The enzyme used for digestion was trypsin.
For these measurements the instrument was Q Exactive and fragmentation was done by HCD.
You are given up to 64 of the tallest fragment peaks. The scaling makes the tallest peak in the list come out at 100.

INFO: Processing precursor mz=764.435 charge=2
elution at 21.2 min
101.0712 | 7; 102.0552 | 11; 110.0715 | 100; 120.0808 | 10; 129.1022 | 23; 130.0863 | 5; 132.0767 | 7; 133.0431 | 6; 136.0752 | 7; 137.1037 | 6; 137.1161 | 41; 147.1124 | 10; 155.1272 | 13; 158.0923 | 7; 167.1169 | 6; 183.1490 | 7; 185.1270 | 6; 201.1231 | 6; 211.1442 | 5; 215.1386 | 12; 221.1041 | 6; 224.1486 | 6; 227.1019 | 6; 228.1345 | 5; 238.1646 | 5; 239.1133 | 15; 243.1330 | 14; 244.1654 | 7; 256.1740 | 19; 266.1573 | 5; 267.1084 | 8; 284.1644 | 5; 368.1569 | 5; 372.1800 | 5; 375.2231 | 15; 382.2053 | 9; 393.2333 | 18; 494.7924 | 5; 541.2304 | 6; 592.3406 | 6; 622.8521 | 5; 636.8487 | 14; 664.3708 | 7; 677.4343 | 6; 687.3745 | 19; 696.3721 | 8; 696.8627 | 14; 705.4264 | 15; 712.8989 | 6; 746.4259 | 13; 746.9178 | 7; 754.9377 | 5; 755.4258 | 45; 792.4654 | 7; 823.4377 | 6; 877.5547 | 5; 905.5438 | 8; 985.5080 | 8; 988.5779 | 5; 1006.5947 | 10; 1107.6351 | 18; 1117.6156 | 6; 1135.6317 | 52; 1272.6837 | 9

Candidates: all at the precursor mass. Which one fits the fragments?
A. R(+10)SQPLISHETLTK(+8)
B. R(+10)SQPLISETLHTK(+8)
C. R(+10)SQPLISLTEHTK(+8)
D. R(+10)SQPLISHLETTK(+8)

R(+10)SQPLISLTEHTK(+8), candidate C.

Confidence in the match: firm, 99%
Peak labels:
mz,ion
101.0712,Q immonium
102.0552,E immonium
110.0715,H immonium
137.1161,y1-H2O
155.1272,y1
183.1490,int PL-CO
201.1231,int IS
211.1442,int PL
215.1386,int LT
221.1041,int HT-H2O
238.1646,y2-H2O
239.1133,int HT
256.1740,y2
267.1084,int EH
368.1569,int TEH
375.2231,y3-H2O
382.2053,b3
393.2333,y3
494.7924,b9-H2O^2
592.3406,b5
636.8487,b11^2
677.4343,a6
687.3745,b12^2
705.4264,b6
755.4258,prec-H2O^2
792.4654,b7
823.4377,y7
905.5438,b8
988.5779,b9-H2O
1006.5947,b9
1107.6351,a10
1117.6156,b10-H2O
1135.6317,b10
1272.6837,b11